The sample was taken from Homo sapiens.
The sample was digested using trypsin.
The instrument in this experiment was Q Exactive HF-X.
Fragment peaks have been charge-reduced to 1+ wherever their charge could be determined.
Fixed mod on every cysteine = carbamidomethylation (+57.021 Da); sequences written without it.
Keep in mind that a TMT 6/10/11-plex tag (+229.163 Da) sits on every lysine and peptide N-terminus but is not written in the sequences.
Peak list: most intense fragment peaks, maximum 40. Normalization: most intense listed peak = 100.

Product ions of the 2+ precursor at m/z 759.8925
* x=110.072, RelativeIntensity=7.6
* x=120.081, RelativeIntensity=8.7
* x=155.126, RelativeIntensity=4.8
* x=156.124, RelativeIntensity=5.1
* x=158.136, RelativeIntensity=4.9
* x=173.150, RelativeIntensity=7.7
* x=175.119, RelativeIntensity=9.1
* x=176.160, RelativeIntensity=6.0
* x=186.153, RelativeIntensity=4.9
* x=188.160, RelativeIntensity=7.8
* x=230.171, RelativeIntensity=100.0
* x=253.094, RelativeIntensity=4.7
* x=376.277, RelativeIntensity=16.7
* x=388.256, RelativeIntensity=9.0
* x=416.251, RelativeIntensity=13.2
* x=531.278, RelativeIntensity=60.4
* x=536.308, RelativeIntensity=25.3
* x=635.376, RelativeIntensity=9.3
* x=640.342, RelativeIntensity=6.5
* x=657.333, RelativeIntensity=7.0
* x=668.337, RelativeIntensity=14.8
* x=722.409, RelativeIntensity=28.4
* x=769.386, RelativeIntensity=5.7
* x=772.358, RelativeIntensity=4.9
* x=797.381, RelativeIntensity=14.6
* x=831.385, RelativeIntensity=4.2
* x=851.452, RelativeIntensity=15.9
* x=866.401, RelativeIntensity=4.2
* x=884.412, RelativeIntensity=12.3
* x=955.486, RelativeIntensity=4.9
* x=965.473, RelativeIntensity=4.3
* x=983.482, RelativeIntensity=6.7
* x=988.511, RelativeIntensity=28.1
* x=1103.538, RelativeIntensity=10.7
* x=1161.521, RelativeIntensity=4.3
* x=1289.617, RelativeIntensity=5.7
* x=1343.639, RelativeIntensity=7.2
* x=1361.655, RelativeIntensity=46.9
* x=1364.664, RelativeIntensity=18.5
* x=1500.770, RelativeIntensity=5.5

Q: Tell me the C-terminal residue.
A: Lysine, K.

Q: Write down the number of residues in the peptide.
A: Length: 8 residues.

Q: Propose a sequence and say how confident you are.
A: WDHESVCK 99%

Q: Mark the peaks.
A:
imm. H: 110.07
tag ion: 230.17
internal DH: 253.09
y1: 376.28
a1: 388.26
b1: 416.25
b2: 531.28
y2: 536.31
y3: 635.38
a3: 640.34
b3: 668.34
y4: 722.41
a4: 769.39
b4: 797.38
y5: 851.45
b5-H2O: 866.40
b5: 884.41
a6: 955.49
b6-H2O: 965.47
b6: 983.48
y6: 988.51
y7: 1103.54

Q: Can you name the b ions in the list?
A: b1, b2, b3, b4, b5 and b6.

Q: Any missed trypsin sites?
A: None present.

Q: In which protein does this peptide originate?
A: Luc7-like protein 3 (LUC7L3, O95232), residues 29 to 36.